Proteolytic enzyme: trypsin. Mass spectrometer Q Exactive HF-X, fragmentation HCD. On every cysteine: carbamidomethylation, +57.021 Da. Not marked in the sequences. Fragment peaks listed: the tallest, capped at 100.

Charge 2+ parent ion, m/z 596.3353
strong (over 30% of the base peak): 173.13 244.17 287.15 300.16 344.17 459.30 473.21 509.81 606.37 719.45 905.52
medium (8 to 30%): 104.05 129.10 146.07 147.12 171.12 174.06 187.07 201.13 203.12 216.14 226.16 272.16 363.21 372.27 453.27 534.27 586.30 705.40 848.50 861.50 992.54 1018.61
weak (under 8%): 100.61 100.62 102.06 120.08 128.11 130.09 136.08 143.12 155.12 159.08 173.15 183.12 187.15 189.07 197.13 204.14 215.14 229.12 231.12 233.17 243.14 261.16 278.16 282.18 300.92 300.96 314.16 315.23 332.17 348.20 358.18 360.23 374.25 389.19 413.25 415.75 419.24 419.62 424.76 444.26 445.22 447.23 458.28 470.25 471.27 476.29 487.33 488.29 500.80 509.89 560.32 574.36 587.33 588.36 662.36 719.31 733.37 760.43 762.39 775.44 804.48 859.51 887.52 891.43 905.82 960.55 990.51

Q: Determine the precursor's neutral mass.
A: 1190.656 Da; that is (m/z − 1.00728) times 2.

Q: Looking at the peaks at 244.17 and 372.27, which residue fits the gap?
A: The residue matching the gap of 128.10 is lysine (K), residue mass 128.09.

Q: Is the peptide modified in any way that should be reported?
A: Yes. The peptide carries the following: acetylation on the N-terminus.

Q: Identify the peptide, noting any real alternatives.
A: [Acetyl]-MLGELFSKPK, almost certain

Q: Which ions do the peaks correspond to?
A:
ion	m/z
y_1	147.12
y_2	244.17
y_3	372.27
y_4	459.30
y_5	606.37
y_6	719.45
y_6(2+)	360.23
y_7	848.50
y_7(2+)	424.76
y_8	905.52
y_8(2+)	453.27
y_9	1018.61
y_9(2+)	509.81
b_1	174.06
b_2	287.15
b_3	344.17
b_4	473.21
b_5	586.30
b_6	733.37
y_1-18	129.10
y_1-17	130.09
y_2-18	226.16
y_5-18	588.36
y_7-18(2+)	415.75
y_8-18	887.52
y_8-18(2+)	444.26
y_9-18(2+)	500.80
a_1	146.07
a_4	445.22
precursor-18(2+)	587.33
internal-LG-28	143.12
internal-GE-28	159.08
internal-LG	171.12
internal-GE	187.07
internal-EL-28	215.14
internal-SK	216.14
internal-LF-28	233.17
internal-EL	243.14
internal-LF	261.16
internal-LGE	300.16
internal-LFS	348.20
internal-FSK	363.21
internal-LGEL	413.25
internal-GELF	447.23
internal-LFSK	476.29
immonium E	102.06
immonium M	104.05
immonium F	120.08
Probably mixed in: SIMGVMSLGIGK [z=2] - b_2 201.13, y_2 204.14, b_3 332.17, y_4 374.25, b_4 389.19, y_5 487.33, y_6 574.36, y_7 705.40, y_8 804.48, y_9 861.50, y_10 992.54